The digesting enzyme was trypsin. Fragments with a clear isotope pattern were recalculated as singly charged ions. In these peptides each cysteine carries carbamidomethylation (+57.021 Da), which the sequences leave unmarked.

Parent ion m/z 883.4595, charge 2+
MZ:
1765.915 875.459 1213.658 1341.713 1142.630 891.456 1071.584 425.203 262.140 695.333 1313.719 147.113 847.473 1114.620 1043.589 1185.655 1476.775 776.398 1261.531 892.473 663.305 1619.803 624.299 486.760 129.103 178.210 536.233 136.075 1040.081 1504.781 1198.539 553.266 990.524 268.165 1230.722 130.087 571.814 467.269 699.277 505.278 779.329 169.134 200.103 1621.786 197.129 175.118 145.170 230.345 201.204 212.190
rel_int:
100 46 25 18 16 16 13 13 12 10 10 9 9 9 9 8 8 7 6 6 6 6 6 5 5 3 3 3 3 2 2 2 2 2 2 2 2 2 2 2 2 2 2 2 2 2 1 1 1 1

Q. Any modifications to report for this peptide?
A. Negative.

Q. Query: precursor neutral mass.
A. The value is 1764.904 Da, the product of (m/z − 1.00728) and 2.

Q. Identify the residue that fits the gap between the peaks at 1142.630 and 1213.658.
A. The observed gap, 71.028, agrees with the residue mass of alanine (A), 71.037.

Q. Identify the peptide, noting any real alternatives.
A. FTREEIVPVAAQYDK
Posterior probability: 99%
Could also be: n/a

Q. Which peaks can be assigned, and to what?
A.
129.10	y1-H2O
130.09	y1-NH3
136.08	immonium Y
147.11	y1
169.13	int. VP-CO
197.13	int. VP
200.10	int. AQ
262.14	y2
268.17	int. PVA
425.20	y3
486.76	b8²⁺
536.23	y4-NH3
553.27	y4
571.81	b10²⁺
624.30	y5
663.31	b5
695.33	y6
776.40	b6
847.47	a7
875.46	b7
891.46	y8
990.52	y9
1043.59	a9
1071.58	b9
1114.62	a10
1142.63	b10
1185.66	a11
1213.66	b11
1313.72	a12
1341.71	b12
1476.78	a13
1504.78	b13
1619.80	b14
1765.92	precursor

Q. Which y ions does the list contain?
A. y1, y2, y3, y4, y5, y6, y8 and y9.

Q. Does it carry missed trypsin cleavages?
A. missed=1; after R3.

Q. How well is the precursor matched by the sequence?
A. m/z (calc) = 883.4596; error = -0.1 ppm.

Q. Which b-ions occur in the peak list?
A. b5, b6, b7, b8, b9, b10, b11, b12, b13 and b14.